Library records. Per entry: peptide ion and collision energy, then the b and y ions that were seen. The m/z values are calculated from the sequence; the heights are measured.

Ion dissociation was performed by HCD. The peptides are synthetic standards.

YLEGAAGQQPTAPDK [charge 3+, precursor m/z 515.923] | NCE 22
147.113[84] y1
262.140[28] y2
277.155[999] b2
314.669[113] y6^2
359.193[760] y3
406.197[281] b3
430.230[28] y4
463.219[70] b4
471.238[28] y9^2
506.757[84] y10^2
534.256[436] b5
542.275[56] y11^2
570.786[141] y12^2
605.293[366] b6
628.330[676] y6
635.307[310] y13^2
662.314[141] b7
691.849[28] y14^2
756.389[98] y7
790.373[310] b8
918.432[141] b9

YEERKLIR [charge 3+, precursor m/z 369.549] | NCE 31
175.119[180] y1
288.203[70] y2
293.113[20] b2
343.245[120] y5^2
401.287[70] y3
407.767[470] y6^2
472.288[999] y7^2
529.382[70] y4

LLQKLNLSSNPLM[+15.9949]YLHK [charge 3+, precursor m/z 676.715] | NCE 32
147.113[416] y1
227.175[583] b2
284.172[389] y2
355.234[194] b3
355.732[55] b6^2
397.256[166] y3
455.790[55] b8^2
459.249[999] y7^2
483.329[111] b4
516.271[83] y8^2
559.787[55] y9^2
560.319[222] y4
596.413[139] b5
603.303[55] y10^2
604.854[28] b11^2
707.354[472] y5
710.456[333] b6
773.408[111] y13^2
816.445[28] b14^2
820.439[305] y6
823.540[222] b7
837.456[194] y14^2
901.485[194] y15^2
910.572[83] b8
917.491[999] y7
958.027[55] y16^2
997.604[83] b9
1031.534[111] y8
1111.647[166] b10
1118.566[166] y9
1205.598[111] y10
1318.682[55] y11
1432.725[28] y12

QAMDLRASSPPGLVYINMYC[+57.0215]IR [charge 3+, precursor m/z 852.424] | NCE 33
175.119[460] y1
448.234[190] y3
606.296[160] b12^2
611.297[350] y4
662.838[150] b13^2
712.372[130] b14^2
742.337[240] y5
798.407[210] y13^2
856.380[999] y6
960.457[300] b9
969.464[519] y7
1132.528[969] y8
1134.534[140] b20^2
1178.584[140] y20^2
1211.584[270] b12
1231.596[370] y9
1324.668[260] b13
1423.736[150] b14
1498.755[120] y12

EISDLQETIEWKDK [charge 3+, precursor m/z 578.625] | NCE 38
147.113[250] y1
243.134[240] b2
262.140[699] y2
288.661[10] y4^2
390.235[649] y3
409.724[20] y6^2
445.193[70] b4
460.248[40] y7^2
524.769[20] y8^2
576.314[999] y4
588.798[70] y9^2
645.340[90] y10^2
702.854[20] y11^2
705.357[769] y5
746.370[60] y12^2
818.441[350] y6
919.488[539] y7
1048.531[559] y8
1176.589[120] y9

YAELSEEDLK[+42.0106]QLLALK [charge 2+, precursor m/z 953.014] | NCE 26
147.113[230] y1
235.108[390] b2
260.197[150] y2
331.234[539] y3
364.150[669] b3
444.318[210] y4
477.234[250] b4
557.402[190] y5
685.461[350] y6
835.964[60] y14^2
855.566[380] y7
968.650[90] y8
1083.677[410] y9
1212.720[460] y10
1341.762[400] y11
1428.794[999] y12
1461.711[60] b12
1541.879[170] y13

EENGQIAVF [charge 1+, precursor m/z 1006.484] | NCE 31
259.092[441] b2
265.155[209] y2
373.135[349] b3
430.157[418] b4
558.215[999] b5
671.299[511] b6
742.337[488] b7